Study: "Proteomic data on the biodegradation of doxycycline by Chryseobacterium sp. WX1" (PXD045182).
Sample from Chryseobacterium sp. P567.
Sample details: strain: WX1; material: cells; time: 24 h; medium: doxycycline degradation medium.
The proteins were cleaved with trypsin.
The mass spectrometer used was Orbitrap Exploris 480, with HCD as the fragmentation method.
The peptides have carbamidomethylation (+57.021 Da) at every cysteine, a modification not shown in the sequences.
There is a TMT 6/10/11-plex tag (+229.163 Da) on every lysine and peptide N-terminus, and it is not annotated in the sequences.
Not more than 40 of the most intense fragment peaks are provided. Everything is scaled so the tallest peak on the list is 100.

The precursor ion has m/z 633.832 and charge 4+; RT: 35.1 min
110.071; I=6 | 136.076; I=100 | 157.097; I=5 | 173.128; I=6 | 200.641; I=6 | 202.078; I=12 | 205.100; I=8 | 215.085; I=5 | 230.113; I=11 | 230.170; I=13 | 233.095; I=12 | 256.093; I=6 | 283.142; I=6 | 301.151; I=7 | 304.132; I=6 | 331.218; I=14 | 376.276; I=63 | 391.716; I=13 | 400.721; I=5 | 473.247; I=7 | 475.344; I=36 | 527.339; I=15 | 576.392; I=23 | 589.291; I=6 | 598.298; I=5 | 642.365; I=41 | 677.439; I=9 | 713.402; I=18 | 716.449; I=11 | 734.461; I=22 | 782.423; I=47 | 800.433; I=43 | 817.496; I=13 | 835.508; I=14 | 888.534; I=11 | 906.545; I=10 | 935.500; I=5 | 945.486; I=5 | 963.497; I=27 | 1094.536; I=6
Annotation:
- y1, 376.28
- y2, 475.34
- y3, 576.39
- y4, 677.44
- y5, 734.46
- y6, 835.51
- y7, 906.55
- b1, 331.22
- b3, 527.34
- b4, 642.37
- b5, 713.40
- b6, 800.43
- b7, 963.50
- b8, 1094.54
- y5-H2O, 716.45
- y6-H2O, 817.50
- y7-H2O, 888.53
- b6-H2O, 782.42
- b7-H2O, 945.49
- a7, 935.50
- internal-MT-CO, 205.10
- internal-MT-H2O, 215.09
- internal-TQ, 230.11
- internal-MT, 233.10
- internal-ATQ-H2O, 283.14
- internal-ATQ, 301.15
- internal-TMA, 304.13
- Y immonium, 136.08
- intact tag, 230.17
Ranking:
1) TPVDASYMTMATQATGTTVK, 99%
Modified residues: only the fixed ones | Chemical formula: C103[13C]8H184N24[15N]2O36S2 | Theoretical neutral mass: 2531.3017 Da | Intensity explained: 89% | Cleavages seen: 14 of 19 | Precursor neutral mass: 2531.299 Da